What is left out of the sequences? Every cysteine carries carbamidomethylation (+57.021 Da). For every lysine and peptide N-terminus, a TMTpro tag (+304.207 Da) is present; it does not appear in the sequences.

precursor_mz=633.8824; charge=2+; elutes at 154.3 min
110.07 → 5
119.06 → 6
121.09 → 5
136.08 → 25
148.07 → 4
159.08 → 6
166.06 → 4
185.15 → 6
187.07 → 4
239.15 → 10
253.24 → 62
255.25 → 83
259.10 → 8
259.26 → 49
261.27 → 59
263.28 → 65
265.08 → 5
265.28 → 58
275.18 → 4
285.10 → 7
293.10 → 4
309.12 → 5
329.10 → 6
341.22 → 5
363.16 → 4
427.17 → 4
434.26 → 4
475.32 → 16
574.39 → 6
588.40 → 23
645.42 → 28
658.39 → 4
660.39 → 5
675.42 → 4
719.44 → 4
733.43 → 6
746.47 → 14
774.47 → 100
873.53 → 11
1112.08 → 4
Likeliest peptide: AVLGEVVLY
Certainty: 0.95
Alternatives: none in contention
Modifications: only the fixed ones; Chemical formula: C54[13C]7H100N10[15N]2O16; Monoisotopic mass: 1265.7556 Da; Precursor error: -4.2 ppm; Backbone bonds with an ion: 5 of 8; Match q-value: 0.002; Precursor neutral mass: 1265.750 Da; Residues whose order the peaks leave open: A1-V2, V7-Y9
Labelled peaks: Imm-Y (136.08), b2 (475.32), b3 (588.40), b4 (645.42), a5 (746.47), b5 (774.47), b6 (873.53)

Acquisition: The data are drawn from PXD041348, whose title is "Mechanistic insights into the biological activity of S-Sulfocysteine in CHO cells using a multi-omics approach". Source species: Cricetulus griseus. Sample conditions: run type: fraction series; strain: CHO-K1 GS; material: cells; extract: tryptic peptides, high pH reversed-phase fraction; fraction: fraction 3. The digestion used trypsin. Analysis was carried out on timsTOF Pro.